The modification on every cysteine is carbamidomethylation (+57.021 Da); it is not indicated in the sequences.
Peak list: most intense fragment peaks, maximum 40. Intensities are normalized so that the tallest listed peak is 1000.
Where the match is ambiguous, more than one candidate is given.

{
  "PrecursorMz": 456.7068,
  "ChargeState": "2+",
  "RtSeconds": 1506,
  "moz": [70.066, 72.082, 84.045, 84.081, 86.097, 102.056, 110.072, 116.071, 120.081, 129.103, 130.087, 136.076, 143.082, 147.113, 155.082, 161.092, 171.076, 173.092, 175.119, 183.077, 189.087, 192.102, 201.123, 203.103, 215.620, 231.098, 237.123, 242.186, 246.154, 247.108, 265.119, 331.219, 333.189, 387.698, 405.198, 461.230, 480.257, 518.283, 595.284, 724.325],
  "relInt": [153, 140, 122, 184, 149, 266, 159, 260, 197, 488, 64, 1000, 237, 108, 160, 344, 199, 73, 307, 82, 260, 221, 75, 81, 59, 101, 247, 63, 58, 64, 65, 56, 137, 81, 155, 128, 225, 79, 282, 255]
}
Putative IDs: {"STEDFSAR": 0.99}
Modified residues: none | Calculated mass: 911.3985 Da | Mass error: +0.6 ppm | Share of listed intensity explained: 36% | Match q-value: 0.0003 | Protein match: Uncharacterized protein (Esi_0186_0017, D8LH17) | Location: 538-545 | Order not shown by the fragments: S1-T2
Interpreted peaks:
84.045	imm. E-H2O
102.056	imm. E
120.081	imm. F
161.092	a2
171.076	b2-H2O
175.119	y1
189.087	b2
246.154	y2
333.189	y3
480.257	y4
595.284	y5
724.325	y6

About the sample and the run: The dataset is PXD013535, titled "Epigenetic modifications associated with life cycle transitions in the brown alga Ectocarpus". The analysed material came from Ectocarpus siliculosus. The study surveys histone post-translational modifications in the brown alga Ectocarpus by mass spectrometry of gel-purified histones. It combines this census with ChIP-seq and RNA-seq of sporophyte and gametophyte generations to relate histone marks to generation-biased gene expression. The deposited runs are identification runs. Experimental condition: strain: Ec32; material: histones from isolated nuclei; extract: acid-extracted histones, SDS-PAGE gel band, protease digest. Digestion protease: trypsin. The mass spectrometer used was Q Exactive HF-X, with HCD as the fragmentation method.